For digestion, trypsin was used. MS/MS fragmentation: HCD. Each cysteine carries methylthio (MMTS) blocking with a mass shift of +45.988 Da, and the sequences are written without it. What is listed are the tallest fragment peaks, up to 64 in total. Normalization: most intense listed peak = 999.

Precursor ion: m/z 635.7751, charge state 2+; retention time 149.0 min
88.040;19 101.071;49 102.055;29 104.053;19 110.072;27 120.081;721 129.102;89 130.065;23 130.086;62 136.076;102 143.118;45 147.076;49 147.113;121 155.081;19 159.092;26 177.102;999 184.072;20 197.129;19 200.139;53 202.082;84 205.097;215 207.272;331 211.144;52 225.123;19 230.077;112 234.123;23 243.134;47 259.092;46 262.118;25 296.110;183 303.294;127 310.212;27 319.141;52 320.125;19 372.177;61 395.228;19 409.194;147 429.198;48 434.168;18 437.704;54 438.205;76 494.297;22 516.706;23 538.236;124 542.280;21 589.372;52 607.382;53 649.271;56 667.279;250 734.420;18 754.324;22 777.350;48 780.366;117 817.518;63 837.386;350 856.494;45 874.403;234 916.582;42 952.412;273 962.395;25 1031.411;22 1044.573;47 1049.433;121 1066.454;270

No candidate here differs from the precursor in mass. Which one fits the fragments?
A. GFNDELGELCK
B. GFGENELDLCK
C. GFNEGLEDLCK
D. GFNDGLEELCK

D. Count of matched b and y ions: 10 for A, 6 for B, 7 for C and 12 for D.

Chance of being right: 0.99
Assigned peaks: immonium D at 88.040, immonium E at 102.055, immonium F at 120.081, y_1-H2O at 129.102, y_1-NH3 at 130.086, y_1 at 147.113, a_2 at 177.102, internal-ND-CO at 202.082, b_2 at 205.097, internal-LE-H2O at 225.123, internal-ND at 230.077, internal-FN-CO at 234.123, internal-LE at 243.134, internal-EE at 259.092, internal-FN at 262.118, y_2 at 296.110, b_3 at 319.141, internal-LEE at 372.177, y_3 at 409.194, internal-GLEE at 429.198, b_4 at 434.168, y_4 at 538.236, y_5-H2O at 649.271, y_5 at 667.279, y_6 at 780.366, y_7 at 837.386, y_8 at 952.412, y_9-NH3 at 1049.433, y_9 at 1066.454